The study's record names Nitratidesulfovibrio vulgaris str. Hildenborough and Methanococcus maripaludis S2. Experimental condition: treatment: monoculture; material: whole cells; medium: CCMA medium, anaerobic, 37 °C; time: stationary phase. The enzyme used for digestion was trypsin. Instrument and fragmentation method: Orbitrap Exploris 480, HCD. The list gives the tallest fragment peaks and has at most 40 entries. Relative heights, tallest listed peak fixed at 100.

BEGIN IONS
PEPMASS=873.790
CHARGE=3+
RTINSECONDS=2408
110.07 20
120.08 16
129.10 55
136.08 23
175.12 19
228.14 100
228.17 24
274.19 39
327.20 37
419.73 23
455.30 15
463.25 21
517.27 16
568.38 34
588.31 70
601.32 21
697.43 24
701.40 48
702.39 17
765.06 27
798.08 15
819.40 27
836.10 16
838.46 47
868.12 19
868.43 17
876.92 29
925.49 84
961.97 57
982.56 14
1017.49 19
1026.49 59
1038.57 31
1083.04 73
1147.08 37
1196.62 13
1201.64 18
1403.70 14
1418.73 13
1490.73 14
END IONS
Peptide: INVKLEGIDFSSDYLSHIANEVR
P(correct): 99%
Modifications: none
Chemical formula: C116H183N31O38
Explained intensity: 93%
Bond coverage: 19 of 22
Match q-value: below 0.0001
Measured neutral mass: 2618.348 Da
Order taken from the database: G7-I8, S12-D13, N20-E21
Assigned peaks:
- Imm-H, 110.07
- Imm-F, 120.08
- Imm-Y, 136.08
- y1, 175.12
- b2, 228.14
- int VK, 228.17
- y2, 274.19
- b3, 327.20
- y7(2+), 419.73
- b4, 455.30
- y8(2+), 463.25
- y4, 517.27
- b5, 568.38
- y5, 588.31
- y10(2+), 601.32
- b6, 697.43
- y6, 701.40
- y20(3+), 765.06
- y21(3+), 798.08
- y14(2+), 819.40
- y22(3+), 836.10
- y7, 838.46
- p-17(3+), 868.12
- y15(2+), 876.92
- y8, 925.49
- y17(2+), 961.97
- b9, 982.56
- y18-18(2+), 1017.49
- y18(2+), 1026.49
- y9, 1038.57
- y19(2+), 1083.04
- y20(2+), 1147.08
- y21(2+), 1196.62
- y10, 1201.64
- y12, 1403.70
- b13, 1418.73
- y13, 1490.73